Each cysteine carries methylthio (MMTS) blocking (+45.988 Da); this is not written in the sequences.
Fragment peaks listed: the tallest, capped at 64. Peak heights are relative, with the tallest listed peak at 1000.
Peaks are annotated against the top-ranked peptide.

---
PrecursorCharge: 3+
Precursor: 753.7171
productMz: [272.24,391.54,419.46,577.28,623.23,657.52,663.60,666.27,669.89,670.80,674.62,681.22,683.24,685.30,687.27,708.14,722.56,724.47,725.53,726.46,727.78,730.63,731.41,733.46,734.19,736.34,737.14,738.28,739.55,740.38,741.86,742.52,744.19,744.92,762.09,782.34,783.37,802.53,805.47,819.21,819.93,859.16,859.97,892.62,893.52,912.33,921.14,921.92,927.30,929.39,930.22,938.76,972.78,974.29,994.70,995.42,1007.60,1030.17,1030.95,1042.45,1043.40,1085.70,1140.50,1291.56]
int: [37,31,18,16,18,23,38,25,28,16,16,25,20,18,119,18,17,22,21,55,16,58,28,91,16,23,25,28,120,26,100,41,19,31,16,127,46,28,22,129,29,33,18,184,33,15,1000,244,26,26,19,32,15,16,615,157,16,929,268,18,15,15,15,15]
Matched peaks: b3 (272.24) | y18+++ (663.60) | y12++ (669.89) | y19+++ (687.27) | y13++ (726.46) | y15++ (819.21) | y16++ (892.62) | y17++ (921.14) | y18++ (994.70) | y19++ (1030.17)
Peptide: AEAFGFNAIVVDGHDVEELVK (0.99)
Chemical formula: C102H155N25O33
Calculated monoisotopic mass: 2258.1219 Da
Explained intensity: 59%
Cleavages seen: 7 of 20
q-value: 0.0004
Protein's organism: Bemisia tabaci
Neutral mass: 2258.129 Da
Order taken from the database: A1-E2, N7-A8, V10-K21

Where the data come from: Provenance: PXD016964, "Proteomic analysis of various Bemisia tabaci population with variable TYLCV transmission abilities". This sample is of Bemisia tabaci origin. Conditions of this sample: material: whole adult insects; medium: cotton seedlings. The sample was digested using trypsin. Mass spectrometer: LTQ Orbitrap Velos. Expect fragment mass errors of up to 0.5 m/z.